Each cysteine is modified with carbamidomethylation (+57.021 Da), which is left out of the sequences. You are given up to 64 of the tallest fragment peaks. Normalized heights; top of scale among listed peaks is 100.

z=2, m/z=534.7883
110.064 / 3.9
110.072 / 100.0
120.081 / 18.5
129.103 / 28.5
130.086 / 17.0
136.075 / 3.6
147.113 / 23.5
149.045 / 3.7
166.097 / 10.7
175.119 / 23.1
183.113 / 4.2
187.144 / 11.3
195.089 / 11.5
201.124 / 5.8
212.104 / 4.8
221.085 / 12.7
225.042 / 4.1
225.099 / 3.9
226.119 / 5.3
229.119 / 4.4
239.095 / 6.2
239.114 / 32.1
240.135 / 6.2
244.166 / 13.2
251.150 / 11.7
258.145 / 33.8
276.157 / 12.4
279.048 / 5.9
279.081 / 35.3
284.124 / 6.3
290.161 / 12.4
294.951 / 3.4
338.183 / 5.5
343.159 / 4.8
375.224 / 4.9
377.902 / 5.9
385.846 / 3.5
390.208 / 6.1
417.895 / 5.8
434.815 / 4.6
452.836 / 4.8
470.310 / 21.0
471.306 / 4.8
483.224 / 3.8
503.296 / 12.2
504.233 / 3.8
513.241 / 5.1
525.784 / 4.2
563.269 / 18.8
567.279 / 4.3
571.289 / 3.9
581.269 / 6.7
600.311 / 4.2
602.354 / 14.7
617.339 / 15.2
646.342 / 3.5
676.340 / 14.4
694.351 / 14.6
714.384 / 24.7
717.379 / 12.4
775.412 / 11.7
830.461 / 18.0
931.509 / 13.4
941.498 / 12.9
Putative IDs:
1. HTLN(+0.98)NLVEK (strong, 90%)
2. HTLNN(+0.98)LVEK (very weak, 10%)
Molecular formula: C46H77N13O16; Calculated monoisotopic mass: 1067.5611 Da; Backbone bonds with an ion: 8 of 8; Organism: Homo sapiens; Measured neutral mass: 1067.562 Da
Assigned peaks (best match):
147.113	y1
276.157	y2
375.224	y3
602.354	y5
717.379	y6
830.461	y7
931.509	y8
239.114	b2
581.269	b5
694.351	b6
129.103	y1-H2O
130.086	y1-NH3
258.145	y2-H2O
676.340	b6-H2O
775.412	b7-H2O
525.784	p-H2O^2
201.124	int. LN(+0.98)-CO
229.119	int. LN(+0.98)
343.159	int. LN(+0.98)N
110.072	imm. H

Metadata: The biological material was derived from Homo sapiens. Fragmentation method: HCD.